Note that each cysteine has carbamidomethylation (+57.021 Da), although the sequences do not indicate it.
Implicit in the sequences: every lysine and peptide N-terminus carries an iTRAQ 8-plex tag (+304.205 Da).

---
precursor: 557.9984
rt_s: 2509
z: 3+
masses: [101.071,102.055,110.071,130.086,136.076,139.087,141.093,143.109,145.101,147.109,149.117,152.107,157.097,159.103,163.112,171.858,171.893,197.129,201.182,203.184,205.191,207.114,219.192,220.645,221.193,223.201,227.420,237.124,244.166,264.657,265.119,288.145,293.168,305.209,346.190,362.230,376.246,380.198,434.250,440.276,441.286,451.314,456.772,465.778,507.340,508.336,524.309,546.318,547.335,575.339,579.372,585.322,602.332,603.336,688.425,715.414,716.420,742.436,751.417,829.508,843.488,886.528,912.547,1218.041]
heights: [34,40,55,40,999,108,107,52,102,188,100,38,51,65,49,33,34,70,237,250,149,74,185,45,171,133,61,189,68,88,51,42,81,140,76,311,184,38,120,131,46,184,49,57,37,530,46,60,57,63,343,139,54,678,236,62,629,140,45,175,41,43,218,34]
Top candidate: GPSGLLTYAGK [99%]
PTMs: only the fixed ones | Explained intensity: 55% | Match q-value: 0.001 | Order not shown by the fragments: P2-S3
Ion assignments: 451.314 y1+; 508.336 y2+; 579.372 y3+; 742.436 y4+; 843.488 y5+; 362.230 b1+; 546.318 b3+; 603.336 b4+; 716.420 b5+; 829.508 b6+; 585.322 b4-H2O+; 912.547 b7-H2O+; 575.339 a4+; 688.425 a5+; 265.119 int TY; 136.076 immonium Y; 305.209 intact tag

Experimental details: The sample analysed here came from Capra hircus. Conditions of this sample: strain: Anhui white goat; material: ovary; itraq mix: prepubertal and pubertal ovaries. The sample was digested using trypsin. The instrument was Q Exactive HF.